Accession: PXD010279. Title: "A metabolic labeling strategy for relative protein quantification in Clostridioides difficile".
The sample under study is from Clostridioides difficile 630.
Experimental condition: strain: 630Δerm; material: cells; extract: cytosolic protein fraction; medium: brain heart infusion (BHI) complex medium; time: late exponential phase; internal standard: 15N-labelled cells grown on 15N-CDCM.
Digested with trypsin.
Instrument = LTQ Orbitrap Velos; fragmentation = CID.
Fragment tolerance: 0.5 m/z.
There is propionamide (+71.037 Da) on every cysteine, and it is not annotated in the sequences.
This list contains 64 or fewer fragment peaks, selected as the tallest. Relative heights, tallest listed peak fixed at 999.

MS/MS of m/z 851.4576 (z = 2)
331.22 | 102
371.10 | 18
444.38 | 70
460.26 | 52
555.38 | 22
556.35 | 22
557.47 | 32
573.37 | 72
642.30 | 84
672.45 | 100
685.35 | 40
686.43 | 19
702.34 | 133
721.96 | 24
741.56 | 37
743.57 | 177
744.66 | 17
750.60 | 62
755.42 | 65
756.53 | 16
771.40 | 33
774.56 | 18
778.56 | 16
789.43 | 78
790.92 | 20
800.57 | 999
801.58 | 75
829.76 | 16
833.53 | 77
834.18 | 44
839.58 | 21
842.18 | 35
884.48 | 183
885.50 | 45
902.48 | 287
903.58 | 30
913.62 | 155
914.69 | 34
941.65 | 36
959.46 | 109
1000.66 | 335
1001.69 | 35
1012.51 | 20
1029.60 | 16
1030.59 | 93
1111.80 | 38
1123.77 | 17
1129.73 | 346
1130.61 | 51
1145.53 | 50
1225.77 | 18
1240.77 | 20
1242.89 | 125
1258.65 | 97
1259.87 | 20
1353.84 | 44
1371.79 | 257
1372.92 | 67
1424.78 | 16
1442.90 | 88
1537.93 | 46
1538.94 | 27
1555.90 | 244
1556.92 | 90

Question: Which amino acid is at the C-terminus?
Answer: Lysine [K].

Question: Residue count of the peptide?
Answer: Residues: 16.

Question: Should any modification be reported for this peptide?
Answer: Nope.

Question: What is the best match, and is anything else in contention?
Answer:
* MAQELESLGADIIAIK (confident)

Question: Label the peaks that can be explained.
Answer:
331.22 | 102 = b3 or y3
371.10 | 18 = unassigned
444.38 | 70 = y4
460.26 | 52 = b4
555.38 | 22 = b5-H2O
556.35 | 22 = b5-NH3
557.47 | 32 = y5
573.37 | 72 = b5
642.30 | 84 = unassigned
672.45 | 100 = y6
685.35 | 40 = b6-NH3
686.43 | 19 = b6-NH3 isotope
702.34 | 133 = b6
721.96 | 24 = unassigned
741.56 | 37 = y14-H2O++
743.57 | 177 = y7
744.66 | 17 = y7 isotope
750.60 | 62 = y14++
755.42 | 65 = unassigned
756.53 | 16 = unassigned
771.40 | 33 = b7-H2O
774.56 | 18 = unassigned
778.56 | 16 = unassigned
789.43 | 78 = b7
790.92 | 20 = unassigned
800.57 | 999 = y8
801.58 | 75 = y8 isotope
829.76 | 16 = unassigned
833.53 | 77 = unassigned
834.18 | 44 = unassigned
839.58 | 21 = unassigned
842.18 | 35 = unassigned
884.48 | 183 = b8-H2O
885.50 | 45 = unassigned
902.48 | 287 = b8
903.58 | 30 = b8 isotope
913.62 | 155 = y9
914.69 | 34 = y9 isotope
941.65 | 36 = b9-H2O
959.46 | 109 = b9
1000.66 | 335 = y10
1001.69 | 35 = y10 isotope
1012.51 | 20 = b10-H2O
1029.60 | 16 = unassigned
1030.59 | 93 = b10
1111.80 | 38 = y11-H2O
1123.77 | 17 = unassigned
1129.73 | 346 = y11
1130.61 | 51 = y11 isotope
1145.53 | 50 = b11
1225.77 | 18 = y12-NH3
1240.77 | 20 = b12-H2O
1242.89 | 125 = y12
1258.65 | 97 = b12
1259.87 | 20 = unassigned
1353.84 | 44 = unassigned
1371.79 | 257 = y13 or b13
1372.92 | 67 = unassigned
1424.78 | 16 = b14-H2O
1442.90 | 88 = b14
1537.93 | 46 = b15-H2O
1538.94 | 27 = unassigned
1555.90 | 244 = b15
1556.92 | 90 = b15 isotope